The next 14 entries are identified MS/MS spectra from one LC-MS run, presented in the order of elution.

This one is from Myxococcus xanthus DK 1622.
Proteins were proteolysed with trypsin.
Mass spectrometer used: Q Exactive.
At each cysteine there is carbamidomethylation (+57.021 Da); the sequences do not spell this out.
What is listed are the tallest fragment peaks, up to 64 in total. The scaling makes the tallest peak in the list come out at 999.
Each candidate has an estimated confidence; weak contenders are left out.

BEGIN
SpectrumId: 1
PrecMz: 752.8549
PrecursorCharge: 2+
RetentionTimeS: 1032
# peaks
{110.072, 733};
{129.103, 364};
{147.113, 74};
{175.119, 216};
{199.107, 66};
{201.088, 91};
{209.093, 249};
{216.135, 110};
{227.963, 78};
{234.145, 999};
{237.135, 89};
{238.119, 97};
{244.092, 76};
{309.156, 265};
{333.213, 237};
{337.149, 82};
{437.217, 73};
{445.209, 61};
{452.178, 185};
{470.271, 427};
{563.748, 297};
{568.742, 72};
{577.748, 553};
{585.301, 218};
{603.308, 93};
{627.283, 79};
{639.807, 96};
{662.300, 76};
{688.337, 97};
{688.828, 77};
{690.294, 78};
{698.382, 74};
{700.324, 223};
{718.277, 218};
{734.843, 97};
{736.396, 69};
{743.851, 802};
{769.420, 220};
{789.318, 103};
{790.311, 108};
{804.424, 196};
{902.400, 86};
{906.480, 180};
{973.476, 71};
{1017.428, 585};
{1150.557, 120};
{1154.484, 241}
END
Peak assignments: y1+ = 147.113 | y2+ = 234.145 | y3+ = 333.213 | y4+ = 470.271 | y5+ = 585.301 | y6+ = 698.382 | y7+ = 769.420 | y8+ = 906.480 | y10+ = 1150.557 | y12++ = 639.807 | y13++ = 688.337 | y1-H2O+ = 129.103 | y2-H2O+ = 216.135 | b2-H2O+ = 209.093 | b4-H2O+ = 337.149 | b5-H2O+ = 452.178 | b7-H2O+ = 718.277 | b8-H2O+ = 789.318 | b9-H2O+ = 902.400 | b10-H2O+ = 1017.428 | b11-H2O+ = 1154.484 | b11-H2O++ = 577.748 | b12-H2O++ = 627.283 | a2+ = 199.107 | precursor-H2O++ = 743.851 | internal HV = 237.135 | internal GAD = 244.092 | internal HALD = 437.217 | immonium H = 110.072
Call: EPGADEHALDHVSK, 99%
Modifications: none | Precursor error: -0.1 ppm | Cleavages seen: 11 of 13 | Protein: Transporter (MXAN_6785, Q1CXH1) | Protein's organism: Myxococcus xanthus

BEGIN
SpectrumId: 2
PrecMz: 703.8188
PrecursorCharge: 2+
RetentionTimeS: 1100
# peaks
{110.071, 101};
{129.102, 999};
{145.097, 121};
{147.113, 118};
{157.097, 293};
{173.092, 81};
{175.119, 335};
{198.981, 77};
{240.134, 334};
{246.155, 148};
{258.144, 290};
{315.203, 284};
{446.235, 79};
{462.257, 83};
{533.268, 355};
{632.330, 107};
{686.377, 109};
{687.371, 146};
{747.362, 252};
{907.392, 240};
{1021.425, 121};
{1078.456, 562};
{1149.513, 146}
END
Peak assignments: y1+ = 175.119 | y2+ = 246.155 | y4+ = 446.235 | y5+ = 533.268 | y6+ = 632.330 | y7+ = 747.362 | y8+ = 907.392 | y10+ = 1078.456 | b2+ = 157.097 | b3+ = 258.144 | b3-H2O+ = 240.134 | a2+ = 129.102 | internal TA-CO = 145.097 | internal TA = 173.092
Call: GVTAGNCDVSAEAR, 99%
Modifications: only the fixed ones | Precursor error: -1.8 ppm | Cleavages seen: 10 of 13 | Protein: Uncharacterized protein (MXAN_3244, Q1D7D0) | Protein's organism: Myxococcus xanthus

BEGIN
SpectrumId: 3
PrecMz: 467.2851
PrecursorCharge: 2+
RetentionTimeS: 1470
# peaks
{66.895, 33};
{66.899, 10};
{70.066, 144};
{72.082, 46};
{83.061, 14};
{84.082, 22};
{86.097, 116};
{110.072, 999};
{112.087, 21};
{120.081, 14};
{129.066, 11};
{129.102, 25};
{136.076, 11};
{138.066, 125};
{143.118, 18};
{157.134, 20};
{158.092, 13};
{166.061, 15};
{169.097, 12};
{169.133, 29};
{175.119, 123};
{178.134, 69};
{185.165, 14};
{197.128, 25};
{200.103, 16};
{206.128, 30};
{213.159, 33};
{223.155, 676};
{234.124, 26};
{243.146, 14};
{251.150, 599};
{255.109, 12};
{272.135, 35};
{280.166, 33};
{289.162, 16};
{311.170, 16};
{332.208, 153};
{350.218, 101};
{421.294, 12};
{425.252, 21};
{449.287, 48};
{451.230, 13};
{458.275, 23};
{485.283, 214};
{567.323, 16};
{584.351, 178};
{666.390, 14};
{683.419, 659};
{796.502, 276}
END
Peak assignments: y1+ = 175.119 | y2+ = 289.162 | y4+ = 485.283 | y4++ = 243.146 | y5+ = 584.351 | y6+ = 683.419 | y7+ = 796.502 | b2+ = 251.150 | b3+ = 350.218 | b4+ = 449.287 | y1-NH3+ = 158.092 | y2-NH3+ = 272.135 | y5-NH3+ = 567.323 | y6-NH3+ = 666.390 | b3-H2O+ = 332.208 | a2+ = 223.155 | a4+ = 421.294 | precursor-H2O++ = 458.275 | internal VP-CO = 169.133 | internal LV-CO = 185.165 | internal VP = 197.128 | internal LV = 213.159 | internal PVN = 311.170 | immonium P = 70.066 | immonium V = 72.082 | immonium L/I = 86.097 | immonium H = 110.072 | immonium R-NH3 = 112.087
Call: HLVVPVNR, 99%
Modifications: none | Precursor error: +0.1 ppm | Cleavages seen: 6 of 7 | Protein: Type IV pilus assembly ATPase PilB (pilB, Q1D098) | Protein's organism: Myxococcus xanthus

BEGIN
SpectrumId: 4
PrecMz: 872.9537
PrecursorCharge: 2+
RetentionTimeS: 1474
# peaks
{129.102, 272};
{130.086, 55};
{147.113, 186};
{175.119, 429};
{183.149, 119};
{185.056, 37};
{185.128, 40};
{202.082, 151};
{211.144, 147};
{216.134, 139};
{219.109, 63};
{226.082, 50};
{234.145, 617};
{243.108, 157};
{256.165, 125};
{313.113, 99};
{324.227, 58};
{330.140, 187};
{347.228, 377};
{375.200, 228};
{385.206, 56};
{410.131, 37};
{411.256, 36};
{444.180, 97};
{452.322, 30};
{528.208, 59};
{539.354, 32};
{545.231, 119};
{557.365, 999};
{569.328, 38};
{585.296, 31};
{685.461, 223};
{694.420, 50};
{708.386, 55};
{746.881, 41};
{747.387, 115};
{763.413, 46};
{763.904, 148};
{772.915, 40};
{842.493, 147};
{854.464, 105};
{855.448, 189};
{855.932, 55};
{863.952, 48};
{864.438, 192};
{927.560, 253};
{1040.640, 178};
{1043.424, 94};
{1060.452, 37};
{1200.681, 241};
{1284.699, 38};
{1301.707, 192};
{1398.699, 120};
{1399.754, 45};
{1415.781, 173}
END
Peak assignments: y1+ = 147.113 | y2+ = 234.145 | y3+ = 347.228 | y5+ = 557.365 | y6+ = 685.461 | y8+ = 927.560 | y9+ = 1040.640 | y10+ = 1200.681 | y12++ = 708.386 | b2+ = 202.082 | b3+ = 330.140 | b4+ = 444.180 | b5+ = 545.231 | b9+ = 1060.452 | y1-H2O+ = 129.102 | y1-NH3+ = 130.086 | y2-H2O+ = 216.134 | y5-H2O+ = 539.354 | y11-NH3+ = 1284.699 | y13-H2O++ = 763.413 | y13-NH3++ = 763.904 | b2-NH3+ = 185.056 | b3-NH3+ = 313.113 | b5-NH3+ = 528.208 | b9-NH3+ = 1043.424 | precursor-H2O++ = 863.952 | precursor-NH3++ = 864.438 | internal PI-CO = 183.149 | internal PI = 211.144 | internal NQ = 243.108 | internal PII = 324.227 | internal PIIS = 411.256 | internal KPII = 452.322
Call: SNQNTCLNQKPIISK, 99%
Modifications: only the fixed ones | Precursor error: -0.5 ppm | Cleavages seen: 11 of 14 | Protein: DNA-directed RNA polymerase subunit beta (rpoB, Q1D7U3) | Protein's organism: Myxococcus xanthus

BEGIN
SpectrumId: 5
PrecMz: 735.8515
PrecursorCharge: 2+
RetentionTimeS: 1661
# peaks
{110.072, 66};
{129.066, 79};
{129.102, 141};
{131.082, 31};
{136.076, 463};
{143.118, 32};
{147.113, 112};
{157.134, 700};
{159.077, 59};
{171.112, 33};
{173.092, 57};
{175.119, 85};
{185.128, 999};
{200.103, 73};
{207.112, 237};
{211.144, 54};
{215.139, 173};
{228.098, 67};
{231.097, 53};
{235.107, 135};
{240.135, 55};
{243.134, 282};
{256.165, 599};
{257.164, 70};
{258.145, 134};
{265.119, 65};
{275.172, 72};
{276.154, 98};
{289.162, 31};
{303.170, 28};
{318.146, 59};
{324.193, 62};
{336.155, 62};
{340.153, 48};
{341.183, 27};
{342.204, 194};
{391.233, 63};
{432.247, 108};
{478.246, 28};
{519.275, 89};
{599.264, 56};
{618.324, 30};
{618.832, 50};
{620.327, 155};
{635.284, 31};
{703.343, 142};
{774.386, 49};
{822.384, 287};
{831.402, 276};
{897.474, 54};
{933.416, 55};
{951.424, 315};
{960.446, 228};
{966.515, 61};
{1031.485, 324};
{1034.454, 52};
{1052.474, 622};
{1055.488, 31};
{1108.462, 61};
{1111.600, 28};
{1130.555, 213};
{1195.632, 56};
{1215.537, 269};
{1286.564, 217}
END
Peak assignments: y1+ = 147.113 | y2+ = 276.154 | y4+ = 432.247 | y5+ = 519.275 | y6+ = 620.327 | y8+ = 822.384 | y9+ = 951.424 | y10+ = 1052.474 | y11+ = 1215.537 | y12+ = 1286.564 | b2+ = 185.128 | b3+ = 256.165 | y1-H2O+ = 129.102 | y2-H2O+ = 258.145 | y9-H2O+ = 933.416 | y10-H2O+ = 1034.454 | y11-H2O++ = 599.264 | a2+ = 157.134 | internal AY-CO = 207.112 | internal TE = 231.097 | internal AY = 235.107 | internal YT = 265.119 | internal AYT-H2O = 318.146 | internal AYT = 336.155 | immonium Y = 136.076
Call: ALAYTESDTSGVEK, 99%
Modifications: none | Precursor error: -0.1 ppm | Cleavages seen: 10 of 13 | Protein: Dipeptidyl peptidase IV (dpp4, Q1DEY9) | Protein's organism: Myxococcus xanthus

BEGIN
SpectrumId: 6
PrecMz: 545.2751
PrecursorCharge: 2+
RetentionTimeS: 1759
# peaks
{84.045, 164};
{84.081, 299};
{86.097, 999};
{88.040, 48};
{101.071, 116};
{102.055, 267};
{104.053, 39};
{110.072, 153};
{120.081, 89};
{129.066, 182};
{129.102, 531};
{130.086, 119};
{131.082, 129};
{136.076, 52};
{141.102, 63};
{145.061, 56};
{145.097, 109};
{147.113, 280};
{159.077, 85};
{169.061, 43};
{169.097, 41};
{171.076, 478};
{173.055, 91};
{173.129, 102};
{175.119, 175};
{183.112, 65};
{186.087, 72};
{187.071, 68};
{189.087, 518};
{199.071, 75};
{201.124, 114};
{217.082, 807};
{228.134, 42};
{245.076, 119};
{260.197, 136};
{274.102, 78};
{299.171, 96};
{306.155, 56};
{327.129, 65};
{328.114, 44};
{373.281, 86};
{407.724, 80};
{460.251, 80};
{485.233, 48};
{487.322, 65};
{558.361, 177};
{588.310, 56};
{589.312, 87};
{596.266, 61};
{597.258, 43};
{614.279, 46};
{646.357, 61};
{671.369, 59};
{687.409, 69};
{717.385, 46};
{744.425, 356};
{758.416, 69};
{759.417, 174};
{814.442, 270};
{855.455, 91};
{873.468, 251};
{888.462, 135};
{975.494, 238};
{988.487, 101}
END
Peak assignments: y1+ = 147.113 | y2+ = 260.197 | y3+ = 373.281 | y4+ = 487.322 | y5+ = 558.361 | y6+ = 687.409 | y7+ = 744.425 | y8+ = 873.468 | y9+ = 988.487 | b2+ = 217.082 | y1-H2O+ = 129.102 | y1-NH3+ = 130.086 | y8-H2O+ = 855.455 | b2-H2O+ = 199.071 | b3-H2O+ = 328.114 | a2+ = 189.087 | internal EG-CO = 159.077 | internal EG-H2O = 169.061 | internal AN = 186.087 | internal EG = 187.071 | internal NL = 228.134 | internal DE = 245.076 | internal ANL = 299.171 | immonium E-H2O = 84.045 | immonium K-NH3 = 84.081 | immonium L/I = 86.097 | immonium D = 88.040 | immonium E = 102.055
Call: TDEGEANLLK, 99%
Modifications: none | Precursor error: +0.6 ppm | Cleavages seen: 9 of 9 | Protein: Methylenetetrahydrofolate reductase (metF, Q1D7X5) | Protein's organism: Myxococcus xanthus

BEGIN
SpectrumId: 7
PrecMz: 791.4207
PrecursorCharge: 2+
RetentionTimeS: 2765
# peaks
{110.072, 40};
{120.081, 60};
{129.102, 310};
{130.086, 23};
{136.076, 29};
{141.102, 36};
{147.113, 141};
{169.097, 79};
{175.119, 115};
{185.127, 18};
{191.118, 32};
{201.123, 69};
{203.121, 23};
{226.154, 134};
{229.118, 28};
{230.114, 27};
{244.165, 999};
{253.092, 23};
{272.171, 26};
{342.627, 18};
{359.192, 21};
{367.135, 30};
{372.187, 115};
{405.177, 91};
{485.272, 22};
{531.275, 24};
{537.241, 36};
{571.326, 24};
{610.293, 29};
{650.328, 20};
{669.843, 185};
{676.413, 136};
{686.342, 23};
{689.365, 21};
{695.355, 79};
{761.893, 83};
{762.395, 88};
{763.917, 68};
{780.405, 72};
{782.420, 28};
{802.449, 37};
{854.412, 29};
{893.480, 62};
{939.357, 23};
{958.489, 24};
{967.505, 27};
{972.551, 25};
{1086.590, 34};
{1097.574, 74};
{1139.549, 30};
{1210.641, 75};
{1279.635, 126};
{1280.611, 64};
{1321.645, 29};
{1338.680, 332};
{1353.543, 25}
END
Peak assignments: y1+ = 147.113 | y2+ = 244.165 | y3+ = 359.192 | y5+ = 610.293 | y7+ = 780.405 | y8+ = 893.480 | y10+ = 1097.574 | b4+ = 372.187 | b5+ = 485.272 | b7+ = 689.365 | b8+ = 802.449 | b10+ = 972.551 | b11+ = 1086.590 | b13+ = 1338.680 | b13++ = 669.843 | y1-H2O+ = 129.102 | y1-NH3+ = 130.086 | y2-H2O+ = 226.154 | y7-H2O+ = 762.395 | b13-NH3+ = 1321.645 | precursor-H2O++ = 782.420 | internal DL-CO = 201.123 | internal DL = 229.118 | internal HD = 253.092 | internal NHD = 367.135 | immonium H = 110.072 | immonium F = 120.081
Call: KAGDLGFLGINHDPK, 99%
Modifications: none | Precursor error: -2.7 ppm | Cleavages seen: 9 of 14 | Protein: Acyl-CoA dehydrogenase (MXAN_2969, Q1D845) | Protein's organism: Myxococcus xanthus

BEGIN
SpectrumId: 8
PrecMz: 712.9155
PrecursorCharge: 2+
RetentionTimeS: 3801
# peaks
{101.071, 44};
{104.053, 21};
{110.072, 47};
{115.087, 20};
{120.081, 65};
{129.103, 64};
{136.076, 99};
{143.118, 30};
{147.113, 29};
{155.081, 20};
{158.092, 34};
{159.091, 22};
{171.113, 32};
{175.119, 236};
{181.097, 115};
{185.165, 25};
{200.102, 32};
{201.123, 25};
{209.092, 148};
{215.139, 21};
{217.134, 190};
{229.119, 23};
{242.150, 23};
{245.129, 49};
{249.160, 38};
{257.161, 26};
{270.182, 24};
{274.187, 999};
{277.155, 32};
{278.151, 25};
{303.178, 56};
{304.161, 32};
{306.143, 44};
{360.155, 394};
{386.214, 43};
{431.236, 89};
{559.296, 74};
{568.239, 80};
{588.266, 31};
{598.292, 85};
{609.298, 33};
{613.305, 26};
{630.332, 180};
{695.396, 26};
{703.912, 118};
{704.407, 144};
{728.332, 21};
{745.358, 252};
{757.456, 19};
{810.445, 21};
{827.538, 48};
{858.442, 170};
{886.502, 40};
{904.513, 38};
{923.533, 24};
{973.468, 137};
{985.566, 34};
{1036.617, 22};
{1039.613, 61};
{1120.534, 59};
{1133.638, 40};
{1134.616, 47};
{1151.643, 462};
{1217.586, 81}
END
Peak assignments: y1+ = 175.119 | y2+ = 274.187 | y7+ = 827.538 | y9+ = 1039.613 | b3+ = 386.214 | b5+ = 598.292 | b7+ = 810.445 | b8+ = 923.533 | b9+ = 1036.617 | b10+ = 1151.643 | y1-NH3+ = 158.092 | y2-NH3+ = 257.161 | b10-H2O+ = 1133.638 | b10-NH3+ = 1134.616 | a1+ = 101.071 | precursor-H2O++ = 703.912 | precursor-NH3++ = 704.407 | internal DL-CO = 201.123 | internal DL = 229.119
Call: QTRPDLVLLDVR, 99%
Modifications: none | Precursor error: +1.2 ppm | Cleavages seen: 7 of 11 | Protein: Response regulator FrzZ (frzZ, Q1D4V4) | Protein's organism: Myxococcus xanthus

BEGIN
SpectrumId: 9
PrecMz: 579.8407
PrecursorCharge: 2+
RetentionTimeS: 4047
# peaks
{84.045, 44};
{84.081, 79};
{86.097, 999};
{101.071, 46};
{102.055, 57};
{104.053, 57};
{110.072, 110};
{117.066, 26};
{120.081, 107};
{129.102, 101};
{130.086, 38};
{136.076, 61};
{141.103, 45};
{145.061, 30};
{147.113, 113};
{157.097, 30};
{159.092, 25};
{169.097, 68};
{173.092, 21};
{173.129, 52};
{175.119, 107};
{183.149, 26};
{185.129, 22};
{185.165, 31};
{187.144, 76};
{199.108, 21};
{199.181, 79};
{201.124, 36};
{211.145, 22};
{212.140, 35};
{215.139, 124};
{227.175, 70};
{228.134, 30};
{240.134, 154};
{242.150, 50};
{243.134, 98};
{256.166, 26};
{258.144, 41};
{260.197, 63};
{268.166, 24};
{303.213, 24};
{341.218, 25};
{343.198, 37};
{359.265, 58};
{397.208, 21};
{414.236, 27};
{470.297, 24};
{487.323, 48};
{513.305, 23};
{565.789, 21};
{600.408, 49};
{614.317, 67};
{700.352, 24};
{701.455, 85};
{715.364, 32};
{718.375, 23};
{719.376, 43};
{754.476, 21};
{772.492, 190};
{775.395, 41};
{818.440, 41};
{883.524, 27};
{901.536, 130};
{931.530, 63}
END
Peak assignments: y1+ = 147.113 | y2+ = 260.197 | y3+ = 359.265 | y4+ = 487.323 | y5+ = 600.408 | y6+ = 701.455 | y7+ = 772.492 | y8+ = 901.536 | b2+ = 145.061 | b3+ = 258.144 | y1-H2O+ = 129.102 | y1-NH3+ = 130.086 | y4-NH3+ = 470.297 | y7-H2O+ = 754.476 | y8-H2O+ = 883.524 | b3-H2O+ = 240.134 | a2+ = 117.066 | internal AT = 173.092 | internal SL-CO = 173.129 | internal TL-CO = 187.144 | internal SL = 201.124 | internal TL = 215.139 | internal QV = 228.134 | internal LQ = 242.150 | internal LE = 243.134 | internal LQV = 341.218 | internal TLQ = 343.198 | internal ATLQ = 414.236 | immonium E-H2O = 84.045 | immonium K-NH3 = 84.081 | immonium L/I = 86.097 | immonium Q = 101.071 | immonium E = 102.055
Call: GSLEATLQVLK, 99%
Modifications: none | Precursor error: +1.1 ppm | Cleavages seen: 9 of 10 | Protein: Phosphoenolpyruvate carboxylase (ppc, Q1D3N4) | Protein's organism: Myxococcus xanthus

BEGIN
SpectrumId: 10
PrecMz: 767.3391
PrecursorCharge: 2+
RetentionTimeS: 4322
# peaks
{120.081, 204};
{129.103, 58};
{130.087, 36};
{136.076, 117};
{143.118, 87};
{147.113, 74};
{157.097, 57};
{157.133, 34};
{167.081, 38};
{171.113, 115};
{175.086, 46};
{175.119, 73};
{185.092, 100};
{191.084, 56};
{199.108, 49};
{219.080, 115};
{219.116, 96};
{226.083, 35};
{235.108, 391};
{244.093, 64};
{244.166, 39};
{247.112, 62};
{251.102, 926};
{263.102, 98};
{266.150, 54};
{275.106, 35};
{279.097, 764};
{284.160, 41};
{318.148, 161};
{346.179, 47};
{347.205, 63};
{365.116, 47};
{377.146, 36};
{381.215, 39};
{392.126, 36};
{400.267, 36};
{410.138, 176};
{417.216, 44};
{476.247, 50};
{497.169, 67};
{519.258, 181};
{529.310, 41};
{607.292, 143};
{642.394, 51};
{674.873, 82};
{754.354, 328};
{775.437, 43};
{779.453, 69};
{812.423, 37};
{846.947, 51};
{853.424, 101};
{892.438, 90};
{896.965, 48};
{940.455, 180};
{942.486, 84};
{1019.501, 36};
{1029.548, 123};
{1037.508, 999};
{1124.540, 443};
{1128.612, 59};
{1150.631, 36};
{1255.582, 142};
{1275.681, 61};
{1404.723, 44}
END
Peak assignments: y1+ = 175.119 | y3+ = 347.205 | y4+ = 476.247 | y5+ = 607.292 | y6+ = 754.354 | y7+ = 853.424 | y8+ = 940.455 | y9+ = 1037.508 | y9++ = 519.258 | y10+ = 1124.540 | y11+ = 1255.582 | b2+ = 279.097 | b3+ = 410.138 | b4+ = 497.169 | y9-H2O+ = 1019.501 | b3-H2O+ = 392.126 | a2+ = 251.102 | internal SP-CO = 157.097 | internal SP-H2O = 167.081 | internal SP = 185.092 | internal MS-CO = 191.084 | internal MS = 219.080 | internal PSV-H2O = 266.150 | internal PSV = 284.160 | immonium F = 120.081 | immonium Y = 136.076
Call: DYMSPSVFMETAR, 99%
Modifications: none | Precursor error: -0.2 ppm | Cleavages seen: 10 of 12 | Protein: Tryptophan halogenase (MXAN_1285, Q1DCT1) | Protein's organism: Myxococcus xanthus

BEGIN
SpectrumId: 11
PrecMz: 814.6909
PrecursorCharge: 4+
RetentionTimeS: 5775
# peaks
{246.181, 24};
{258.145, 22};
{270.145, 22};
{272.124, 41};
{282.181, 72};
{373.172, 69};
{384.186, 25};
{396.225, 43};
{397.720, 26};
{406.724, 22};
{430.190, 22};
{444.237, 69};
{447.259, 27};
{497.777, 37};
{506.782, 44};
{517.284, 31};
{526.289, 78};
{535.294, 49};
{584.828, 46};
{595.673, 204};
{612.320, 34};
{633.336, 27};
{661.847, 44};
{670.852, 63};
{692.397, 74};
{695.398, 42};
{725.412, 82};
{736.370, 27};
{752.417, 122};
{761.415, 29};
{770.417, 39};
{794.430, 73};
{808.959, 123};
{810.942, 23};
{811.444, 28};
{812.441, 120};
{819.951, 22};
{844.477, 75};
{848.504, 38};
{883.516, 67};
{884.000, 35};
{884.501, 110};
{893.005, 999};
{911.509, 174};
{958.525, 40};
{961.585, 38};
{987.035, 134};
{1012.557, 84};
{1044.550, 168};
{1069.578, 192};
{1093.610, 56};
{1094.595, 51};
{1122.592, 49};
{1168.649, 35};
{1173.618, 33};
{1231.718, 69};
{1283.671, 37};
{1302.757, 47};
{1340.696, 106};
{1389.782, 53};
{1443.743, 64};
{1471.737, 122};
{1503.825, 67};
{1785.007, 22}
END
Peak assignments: y2+ = 246.181 | y6+ = 692.397 | y7+ = 848.504 | y8+ = 961.585 | y11+ = 1231.718 | y12+ = 1302.757 | y13+ = 1389.782 | y13++ = 695.398 | y14+ = 1503.825 | y14++ = 752.417 | y15++ = 808.959 | y16++ = 844.477 | y17+ = 1785.007 | y17++ = 893.005 | y17+++ = 595.673 | y18++ = 958.525 | y19++ = 987.035 | y20++ = 1044.550 | y22++ = 1122.592 | b3+ = 444.237 | b5+ = 612.320 | b6+ = 725.412 | b7+ = 812.441 | b7++ = 406.724 | b8+ = 911.509 | b9+ = 1012.557 | b9++ = 506.782 | b10+ = 1069.578 | b10++ = 535.294 | b11+ = 1168.649 | b11++ = 584.828 | b12+ = 1283.671 | b13+ = 1340.696 | b13++ = 670.852 | b14+ = 1471.737 | b14++ = 736.370 | y17-H2O++ = 884.000 | b7-H2O+ = 794.430 | b7-H2O++ = 397.720 | b9-H2O++ = 497.777 | b10-H2O++ = 526.289 | b12-H2O++ = 633.336 | b13-H2O++ = 661.847 | a8+ = 883.516 | a14+ = 1443.743 | internal VTG = 258.145 | internal GVD = 272.124 | internal PAL = 282.181 | internal TGVD = 373.172 | internal PALN = 396.225
Call: TWRPALSVTGVDGMPALNSAGNVLRPFTTVK, 99%
Modifications: none | Precursor error: +3.4 ppm | Cleavages seen: 21 of 30 | Protein: Peptidase, M20 (Glutamate carboxypeptidase) family (MXAN_0543, Q1DEW1) | Protein's organism: Myxococcus xanthus

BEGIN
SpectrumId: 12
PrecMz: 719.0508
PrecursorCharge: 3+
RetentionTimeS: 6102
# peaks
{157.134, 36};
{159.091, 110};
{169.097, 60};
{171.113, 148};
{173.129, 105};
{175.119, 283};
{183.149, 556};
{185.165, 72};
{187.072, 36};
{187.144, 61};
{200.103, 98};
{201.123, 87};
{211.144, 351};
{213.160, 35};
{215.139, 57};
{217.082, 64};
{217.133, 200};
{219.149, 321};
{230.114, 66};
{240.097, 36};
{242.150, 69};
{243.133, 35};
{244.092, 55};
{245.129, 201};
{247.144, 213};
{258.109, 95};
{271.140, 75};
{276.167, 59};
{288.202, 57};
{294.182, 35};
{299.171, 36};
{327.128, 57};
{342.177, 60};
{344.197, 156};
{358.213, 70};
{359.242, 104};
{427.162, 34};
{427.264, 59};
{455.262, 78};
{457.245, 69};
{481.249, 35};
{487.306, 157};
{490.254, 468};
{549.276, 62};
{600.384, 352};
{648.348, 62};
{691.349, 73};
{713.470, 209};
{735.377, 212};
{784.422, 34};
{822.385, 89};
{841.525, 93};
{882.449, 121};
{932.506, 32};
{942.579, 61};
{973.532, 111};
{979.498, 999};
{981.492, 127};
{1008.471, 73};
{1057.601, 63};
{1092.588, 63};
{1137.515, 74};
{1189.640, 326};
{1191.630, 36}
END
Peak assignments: y1+ = 175.119 | y2+ = 288.202 | y3+ = 359.242 | y4+ = 487.306 | y5+ = 600.384 | y6+ = 713.470 | y7+ = 841.525 | y8+ = 942.579 | y9+ = 1057.601 | b4+ = 271.140 | b5+ = 342.177 | b6+ = 455.262 | b9+ = 784.422 | a6+ = 427.264
Call: AAAGALSELGADADTQILQALR, 99%
Modifications: none | Precursor error: +1.2 ppm | Cleavages seen: 13 of 21 | Protein: PBS lyase HEAT-like repeat protein (MXAN_6961, Q1CWZ7) | Protein's organism: Myxococcus xanthus

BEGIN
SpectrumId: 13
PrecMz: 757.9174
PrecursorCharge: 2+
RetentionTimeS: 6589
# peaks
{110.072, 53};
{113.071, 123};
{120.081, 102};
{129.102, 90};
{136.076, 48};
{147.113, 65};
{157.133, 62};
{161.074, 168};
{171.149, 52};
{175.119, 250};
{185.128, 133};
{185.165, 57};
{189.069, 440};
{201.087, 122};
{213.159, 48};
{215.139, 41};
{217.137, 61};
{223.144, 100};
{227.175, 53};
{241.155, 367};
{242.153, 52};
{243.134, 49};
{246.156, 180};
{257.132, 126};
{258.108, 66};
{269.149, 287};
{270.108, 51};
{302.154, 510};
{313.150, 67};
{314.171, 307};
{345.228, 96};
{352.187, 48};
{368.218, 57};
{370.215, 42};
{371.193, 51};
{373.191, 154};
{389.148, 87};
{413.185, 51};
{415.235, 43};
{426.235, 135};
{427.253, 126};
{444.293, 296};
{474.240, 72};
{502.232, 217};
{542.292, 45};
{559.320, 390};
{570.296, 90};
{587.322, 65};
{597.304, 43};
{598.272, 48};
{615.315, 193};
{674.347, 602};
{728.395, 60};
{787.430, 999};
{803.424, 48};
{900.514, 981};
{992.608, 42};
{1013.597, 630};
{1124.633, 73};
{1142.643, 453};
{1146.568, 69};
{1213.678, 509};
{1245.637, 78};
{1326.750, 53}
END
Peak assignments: y1+ = 175.119 | y2+ = 246.156 | y3+ = 345.228 | y4+ = 444.293 | y5+ = 559.320 | y6+ = 674.347 | y7+ = 787.430 | y8+ = 900.514 | y9+ = 1013.597 | y10+ = 1142.643 | y11+ = 1213.678 | y12+ = 1326.750 | b2+ = 189.069 | b3+ = 302.154 | b4+ = 373.191 | b5+ = 502.232 | b6+ = 615.315 | b7+ = 728.395 | y5-NH3+ = 542.292 | y10-H2O+ = 1124.633 | b6-H2O+ = 597.304 | a2+ = 161.074 | a5+ = 474.240 | a6+ = 587.322 | internal IA-CO = 157.133 | internal IA = 185.128 | internal AE = 201.087 | internal EL-CO = 215.139 | internal LL = 227.175 | internal EL = 243.134 | internal IAE = 314.171 | internal IAEL = 427.253
Call: GMIAELLIDDVVAR, 99%
Modifications: none | Precursor error: +1.9 ppm | Cleavages seen: 12 of 13 | Protein: Penicillin acylase family protein (MXAN_2906, Q1D8A6) | Protein's organism: Myxococcus xanthus

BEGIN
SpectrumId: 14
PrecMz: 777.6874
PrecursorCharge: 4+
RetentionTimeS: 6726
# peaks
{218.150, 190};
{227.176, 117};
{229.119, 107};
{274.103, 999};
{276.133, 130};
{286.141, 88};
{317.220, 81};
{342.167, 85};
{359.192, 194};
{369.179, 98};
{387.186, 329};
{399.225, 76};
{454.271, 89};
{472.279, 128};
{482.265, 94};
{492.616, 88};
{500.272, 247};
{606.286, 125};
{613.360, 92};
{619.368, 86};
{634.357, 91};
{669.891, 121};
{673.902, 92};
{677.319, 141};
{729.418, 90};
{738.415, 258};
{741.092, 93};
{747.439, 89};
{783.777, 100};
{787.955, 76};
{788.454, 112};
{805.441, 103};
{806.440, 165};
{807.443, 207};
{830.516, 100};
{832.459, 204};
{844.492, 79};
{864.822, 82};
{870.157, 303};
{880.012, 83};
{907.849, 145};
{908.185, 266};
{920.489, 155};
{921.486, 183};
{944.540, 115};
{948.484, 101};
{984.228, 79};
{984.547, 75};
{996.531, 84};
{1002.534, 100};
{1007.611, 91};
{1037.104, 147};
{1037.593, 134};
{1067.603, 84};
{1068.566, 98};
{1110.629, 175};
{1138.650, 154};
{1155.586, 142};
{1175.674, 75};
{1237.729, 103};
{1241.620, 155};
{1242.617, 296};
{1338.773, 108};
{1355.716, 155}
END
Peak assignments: y2+ = 218.150 | y3+ = 317.220 | y4+ = 454.271 | y9+ = 1007.611 | y10+ = 1138.650 | y11+ = 1237.729 | y11++ = 619.368 | y12+ = 1338.773 | y12++ = 669.891 | y13++ = 738.415 | y13+++ = 492.616 | y14++ = 787.955 | y15++ = 844.492 | y16++ = 880.012 | y17++ = 944.540 | y19++ = 1037.104 | y20++ = 1110.629 | y22+++ = 832.459 | y23+++ = 870.157 | y24+++ = 907.849 | b3+ = 274.103 | b4+ = 387.186 | b5+ = 500.272 | b6+ = 613.360 | y13-H2O++ = 729.418 | b4-H2O+ = 369.179 | b5-H2O+ = 482.265 | a4+ = 359.192 | a5+ = 472.279 | internal LL = 227.176 | internal DL = 229.119 | internal FQ = 276.133 | internal GDL = 286.141 | internal GDLL = 399.225 | y14++ isotope = 788.454 | y24+++ isotope = 908.185
Call: TGDLLLFQFGKEALVHTVMANLRVHVAK, 99%
Modifications: none | Precursor error: +2.9 ppm | Cleavages seen: 18 of 27 | Protein: Aspartate--tRNA(Asp/Asn) ligase (aspS, Q1D3C3) | Protein's organism: Myxococcus xanthus